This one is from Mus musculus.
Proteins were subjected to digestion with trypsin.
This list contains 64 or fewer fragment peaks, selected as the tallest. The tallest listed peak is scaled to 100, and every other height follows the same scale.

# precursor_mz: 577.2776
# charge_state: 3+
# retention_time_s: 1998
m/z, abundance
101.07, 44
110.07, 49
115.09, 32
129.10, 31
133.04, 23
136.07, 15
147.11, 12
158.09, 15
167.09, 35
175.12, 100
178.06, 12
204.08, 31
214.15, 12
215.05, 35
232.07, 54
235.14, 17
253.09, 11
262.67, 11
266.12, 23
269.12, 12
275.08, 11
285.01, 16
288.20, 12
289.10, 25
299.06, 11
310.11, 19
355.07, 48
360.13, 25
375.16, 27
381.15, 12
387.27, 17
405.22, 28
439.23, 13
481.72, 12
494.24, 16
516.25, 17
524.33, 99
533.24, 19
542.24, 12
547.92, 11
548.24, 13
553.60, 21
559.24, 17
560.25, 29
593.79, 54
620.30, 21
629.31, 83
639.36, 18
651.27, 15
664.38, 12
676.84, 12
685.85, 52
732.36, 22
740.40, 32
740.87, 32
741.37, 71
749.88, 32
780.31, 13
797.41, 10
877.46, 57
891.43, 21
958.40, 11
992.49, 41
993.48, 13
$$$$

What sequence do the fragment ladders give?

Precursor m/z = 577.2776, charge = 3+, neutral mass = 1728.811 Da.

y-ion ladder, read starting at the C-terminus, from H2O plus a proton (19.018):
y1 175.12: +156.10 = R
y2 288.20: +113.08 = L/I
y3 387.27: +99.07 = V
y4 524.33: +137.06 = H
y5 639.36: +115.03 = D
y6 740.40: +101.04 = T
y7 877.46: +137.06 = H
y8 992.49: +115.03 = D
Delta mass, final y ion to intact peptide (MH+): 737.33 = a gap of unknown composition

b ladder from the N-terminus, baseline proton = 1.007:
b2 232.07: +231.06 = possibly A + C(+57.02) (order not shown)
b3 360.13: +128.06 = Q

Between the cleavages of b 360.13 and y 992.49, by the precursor mass: 378.21 = a gap of unknown composition

What the steps support is <gap 231.06>Q<gap 378.21>DHTDHVLR; they leave the rest open. L is written for L/I.

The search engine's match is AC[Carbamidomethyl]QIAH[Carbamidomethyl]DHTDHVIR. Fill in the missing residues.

AC[Carbamidomethyl] accounts for the 231.06 gap (calc. 231.068).
IAH[Carbamidomethyl] accounts for the 378.21 gap (calc. 378.202).
Whole peptide: calculated 1728.811 Da, measured 1728.811.

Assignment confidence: good
Assignments:
  101.07 Q immonium
  110.07 H immonium
  133.04 C(cam) immonium
  158.09 y1-NH3
  175.12 y1
  204.08 a2
  232.07 b2
  253.09 int(DH)
  262.67 y4++
  266.12 int(AH[Carbamidomethyl])
  288.20 y2
  289.10 int(C[Carbamidomethyl]Q)
  310.11 int(H[Carbamidomethyl]D)
  360.13 b3
  387.27 y3
  439.23 y7++
  494.24 int(IAH[Carbamidomethyl]D)
  524.33 y4
  553.60 y13+++
  593.79 y9++
  620.30 y10-H2O++
  629.31 y10++
  639.36 y5
  676.84 y11-H2O++
  685.85 y11++
  740.40 y6
  740.87 y12-H2O++
  741.37 y12-NH3++
  749.88 y12++
  877.46 y7
  992.49 y8